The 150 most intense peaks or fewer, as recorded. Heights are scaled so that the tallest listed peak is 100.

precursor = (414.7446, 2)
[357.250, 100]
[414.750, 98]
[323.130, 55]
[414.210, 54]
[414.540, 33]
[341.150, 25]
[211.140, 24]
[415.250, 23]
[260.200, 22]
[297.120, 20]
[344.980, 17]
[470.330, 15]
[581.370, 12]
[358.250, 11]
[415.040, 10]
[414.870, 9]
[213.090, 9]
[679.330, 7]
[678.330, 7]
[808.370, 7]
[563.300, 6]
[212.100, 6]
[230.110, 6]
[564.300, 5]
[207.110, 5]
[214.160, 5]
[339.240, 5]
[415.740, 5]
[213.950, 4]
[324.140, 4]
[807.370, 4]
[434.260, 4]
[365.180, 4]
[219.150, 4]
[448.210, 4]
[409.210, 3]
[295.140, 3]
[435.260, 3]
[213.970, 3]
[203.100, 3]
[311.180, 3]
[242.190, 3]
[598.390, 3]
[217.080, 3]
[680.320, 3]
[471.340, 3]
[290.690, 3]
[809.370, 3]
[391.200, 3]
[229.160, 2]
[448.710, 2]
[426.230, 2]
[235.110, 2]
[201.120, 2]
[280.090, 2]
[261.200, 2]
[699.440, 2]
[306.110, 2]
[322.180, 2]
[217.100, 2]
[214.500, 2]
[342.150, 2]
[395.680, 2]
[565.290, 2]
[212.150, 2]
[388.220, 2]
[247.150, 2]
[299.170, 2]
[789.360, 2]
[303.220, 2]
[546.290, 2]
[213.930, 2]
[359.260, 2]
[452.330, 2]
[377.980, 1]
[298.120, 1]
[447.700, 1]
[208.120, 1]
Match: ETQIPLK
Confidence: confident, 99%
Runners-up: none
Modified residues: none
Precursor error: -0.7 ppm
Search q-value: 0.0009
Precursor neutral mass: 827.475 Da
Order taken from the database: L6-K7
Interpreted peaks: a2 = 203.100, b2-H2O = 213.090, y2 = 260.200, y3-H2O = 339.240, b3-H2O = 341.150, b3-H2O 13C = 342.150, y3 = 357.250, y3 13C = 358.250, y4 = 470.330, y5-NH3 = 581.370, y5 = 598.390, y6 = 699.440

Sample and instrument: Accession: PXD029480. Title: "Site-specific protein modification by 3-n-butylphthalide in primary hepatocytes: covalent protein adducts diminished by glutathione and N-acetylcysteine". The biological material was derived from Rattus norvegicus. The proteins had been digested by trypsin. MS used: Q Exactive HF-X.